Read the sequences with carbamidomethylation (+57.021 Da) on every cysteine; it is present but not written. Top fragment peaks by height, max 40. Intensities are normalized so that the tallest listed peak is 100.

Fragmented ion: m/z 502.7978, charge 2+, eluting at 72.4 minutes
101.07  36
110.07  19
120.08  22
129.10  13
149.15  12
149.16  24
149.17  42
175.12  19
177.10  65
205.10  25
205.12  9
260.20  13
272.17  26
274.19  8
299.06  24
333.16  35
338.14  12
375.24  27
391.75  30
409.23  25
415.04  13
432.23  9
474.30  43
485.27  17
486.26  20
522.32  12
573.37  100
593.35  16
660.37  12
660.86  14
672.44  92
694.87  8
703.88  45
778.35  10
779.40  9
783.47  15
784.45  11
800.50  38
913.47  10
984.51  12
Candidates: {"GFQVVVTVR": "very strong"}
Formula: C46H77N13O12 | Calculated mass: 1003.5815 Da | Error: -0.4 ppm | Share of listed intensity explained: 57% | Cleavages seen: 7 of 8 | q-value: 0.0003 | Observed mass: 1003.581 Da | Order taken from the database: G1-F2
Ions assigned:
101.07  36 imm Q
110.07  19 ?
120.08  22 imm F
129.10  13 ?
149.15  12 ?
149.16  24 ?
149.17  42 ?
175.12  19 y1
177.10  65 a2
205.10  25 b2
205.12  9 ?
260.20  13 ?
272.17  26 ?
274.19  8 y2
299.06  24 ?
333.16  35 b3
338.14  12 ?
375.24  27 y3
391.75  30 y7-18^2+
409.23  25 ?
415.04  13 ?
432.23  9 b4
474.30  43 y4
485.27  17 ?
486.26  20 ?
522.32  12 ?
573.37  100 y5
593.35  16 ?
660.37  12 ?
660.86  14 ?
672.44  92 y6
694.87  8 ?
703.88  45 ?
778.35  10 ?
779.40  9 ?
783.47  15 y7-17
784.45  11 ?
800.50  38 y7
913.47  10 ?
984.51  12 ?

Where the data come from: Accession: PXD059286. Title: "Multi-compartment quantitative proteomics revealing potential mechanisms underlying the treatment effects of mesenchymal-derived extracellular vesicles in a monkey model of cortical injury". The sample originates from Macaca mulatta. Aged female rhesus monkeys received a cortical injury to the hand area of primary motor cortex and were given intravenous vehicle (PBS) or mesenchymal stromal cell-derived extracellular vesicles; brain tissue, CSF and plasma proteomes were profiled over time. These runs are depleted plasma collected 14 days after injury, before the second infusion, from six monkeys. Experimental condition: material: depleted plasma; health: cortical injury of primary motor cortex; time: 14 days after injury (before second infusion). Cleaved with trypsin. How were the spectra acquired? On Orbitrap Fusion Lumos, using HCD.